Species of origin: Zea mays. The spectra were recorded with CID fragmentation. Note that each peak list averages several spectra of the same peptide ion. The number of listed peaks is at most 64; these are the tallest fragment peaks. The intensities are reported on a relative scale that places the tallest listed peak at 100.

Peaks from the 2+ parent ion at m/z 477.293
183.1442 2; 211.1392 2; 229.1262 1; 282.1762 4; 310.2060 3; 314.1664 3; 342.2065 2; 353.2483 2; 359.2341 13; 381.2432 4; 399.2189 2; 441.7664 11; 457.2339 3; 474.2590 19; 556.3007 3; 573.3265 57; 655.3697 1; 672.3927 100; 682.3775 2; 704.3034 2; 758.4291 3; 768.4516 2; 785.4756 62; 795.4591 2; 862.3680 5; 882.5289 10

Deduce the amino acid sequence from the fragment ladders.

From precursor m/z 477.293 and charge 2+, the neutral mass comes to 952.571 Da.

y series, read from the C-terminus, beginning at water plus a proton (19.018):
y 359.2341: +340.2163 = residues left unassigned
y 474.2590: +115.0249 = D
y 573.3265: +99.0675 = V
y 672.3927: +99.0662 = V
y 785.4756: +113.0829 = L/I
y 882.5289: +97.0533 = P
Intact peptide (MH+) less the final y ion: 71.05 = A

In the b series, reading runs from the N-terminus and begins at a proton (1.007):
b 282.1762: +281.1689 = residues left unassigned
b 381.2432: +99.0670 = V

These steps get as far as APLVVD[gap 340.2163], leaving the gaps open. L is written for L/I.

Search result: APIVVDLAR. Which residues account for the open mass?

LAR weighs 340.222, for the gap of 340.2163.
Peptide mass: 952.571 Da (calculated).

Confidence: 99%
Ions assigned: 183.1442 is int. PI-CO, 211.1392 is int. PI, 229.1262 is y2-NH3, 282.1762 is b3, 310.2060 is int. PIV, 314.1664 is int. VVD, 342.2065 is y3-NH3, 353.2483 is a4, 359.2341 is y3, 381.2432 is b4, 399.2189 is int. VDLA, 441.7664 is y8^2, 457.2339 is y4-NH3, 474.2590 is y4, 556.3007 is y5-NH3, 573.3265 is y5, 655.3697 is y6-NH3, 672.3927 is y6, 768.4516 is y7-NH3, 785.4756 is y7, 882.5289 is y8